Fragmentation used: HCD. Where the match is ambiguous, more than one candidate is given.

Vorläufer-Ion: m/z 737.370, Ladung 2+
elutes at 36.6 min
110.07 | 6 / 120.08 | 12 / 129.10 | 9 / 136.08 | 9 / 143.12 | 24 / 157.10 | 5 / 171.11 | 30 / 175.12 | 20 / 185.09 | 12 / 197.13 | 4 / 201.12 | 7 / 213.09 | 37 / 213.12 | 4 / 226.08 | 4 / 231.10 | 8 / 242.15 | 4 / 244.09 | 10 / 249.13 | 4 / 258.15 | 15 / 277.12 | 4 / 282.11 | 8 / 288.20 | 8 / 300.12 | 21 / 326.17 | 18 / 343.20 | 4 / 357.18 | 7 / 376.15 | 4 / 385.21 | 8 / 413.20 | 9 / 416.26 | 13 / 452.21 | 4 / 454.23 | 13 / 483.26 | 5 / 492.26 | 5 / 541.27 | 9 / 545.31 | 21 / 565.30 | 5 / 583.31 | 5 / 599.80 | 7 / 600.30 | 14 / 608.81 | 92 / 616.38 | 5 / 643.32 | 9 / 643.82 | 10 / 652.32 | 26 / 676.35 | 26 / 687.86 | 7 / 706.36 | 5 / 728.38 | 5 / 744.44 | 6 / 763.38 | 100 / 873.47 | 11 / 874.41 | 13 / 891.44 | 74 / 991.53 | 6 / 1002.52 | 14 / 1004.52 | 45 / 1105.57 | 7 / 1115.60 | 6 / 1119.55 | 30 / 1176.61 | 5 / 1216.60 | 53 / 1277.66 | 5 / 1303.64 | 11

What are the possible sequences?
#1 GLSPDLQSMEQIR (prob. 0.99)

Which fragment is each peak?
y1 at 175.12, y2 at 288.20, y3 at 416.26, y4 at 545.31, y5 at 676.35, y6 at 763.38, y7 at 891.44, y8 at 1004.52, y9 at 1119.55, y10 at 1216.60, y10^2 at 608.81, y11 at 1303.64, y11^2 at 652.32, b2 at 171.11, b3 at 258.15, b6 at 583.31, y7-NH3 at 874.41, y10-H2O^2 at 599.80, y11-H2O^2 at 643.32, b6-H2O at 565.30, a2 at 143.12, internal SP-CO at 157.10, internal SP at 185.09, internal LS at 201.12, internal PD at 213.09, internal LQ at 242.15, internal SPD-H2O at 282.11, internal SPD at 300.12, internal PDL at 326.17, internal DLQ at 357.18, internal LSPD at 413.20, internal PDLQ at 454.23, internal PDLQS at 541.27, y11-H2O^2 13C at 643.82

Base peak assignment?
m/z 763.38 corresponds to y6, i.e. the last 6 residues (SMEQIR), charge 1+.

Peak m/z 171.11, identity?
You are looking at b2 at m/z 171.11, which corresponds to the first 2 residues (GL), charge 1+.

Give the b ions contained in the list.
b2, b3 and b6.